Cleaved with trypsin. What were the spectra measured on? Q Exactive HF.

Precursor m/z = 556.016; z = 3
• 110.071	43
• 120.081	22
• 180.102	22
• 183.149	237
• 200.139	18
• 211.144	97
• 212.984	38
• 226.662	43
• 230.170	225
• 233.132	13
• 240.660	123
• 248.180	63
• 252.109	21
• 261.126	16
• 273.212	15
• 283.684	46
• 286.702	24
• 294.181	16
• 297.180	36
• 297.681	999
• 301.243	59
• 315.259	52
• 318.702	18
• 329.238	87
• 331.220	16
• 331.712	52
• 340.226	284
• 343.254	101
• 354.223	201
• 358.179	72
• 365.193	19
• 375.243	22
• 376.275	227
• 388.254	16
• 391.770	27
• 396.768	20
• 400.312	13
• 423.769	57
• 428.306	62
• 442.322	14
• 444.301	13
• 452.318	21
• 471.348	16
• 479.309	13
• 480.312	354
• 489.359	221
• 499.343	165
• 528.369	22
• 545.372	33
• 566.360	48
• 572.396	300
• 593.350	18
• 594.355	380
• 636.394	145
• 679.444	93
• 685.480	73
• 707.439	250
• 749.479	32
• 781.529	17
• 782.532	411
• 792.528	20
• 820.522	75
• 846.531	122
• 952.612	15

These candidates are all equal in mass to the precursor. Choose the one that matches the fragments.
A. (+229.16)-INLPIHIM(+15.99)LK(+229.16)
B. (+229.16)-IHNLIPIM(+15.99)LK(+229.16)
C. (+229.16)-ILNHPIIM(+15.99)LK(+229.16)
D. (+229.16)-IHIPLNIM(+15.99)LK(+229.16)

The peptide is (+229.16)-IHNLIPIM(+15.99)LK(+229.16) (B).

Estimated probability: 0.99
Matched peaks:
ion	m/z
Imm-H	110.071
internal-IP-CO	183.149
internal-IP	211.144
intact tag	230.170
internal-IM(+15.99)-CO	233.132
b2(2+)	240.660
internal-HN	252.109
internal-IM(+15.99)	261.126
y3-CH4SO(2+)	286.702
b3(2+)	297.681
a1	315.259
y3(2+)	318.702
b1	343.254
b4(2+)	354.223
internal-PIM(+15.99)	358.179
internal-HNL	365.193
y4(2+)	375.243
y1	376.275
y5-CH4SO(2+)	391.770
y5(2+)	423.769
a2	452.318
y2-H2O	471.348
b2	480.312
y2	489.359
a3	566.360
y3-CH4SO	572.396
b3	594.355
y3	636.394
a4	679.444
y4-CH4SO	685.480
b4	707.439
y4	749.479
y5-CH4SO	782.532
a5	792.528
b5	820.522
y5	846.531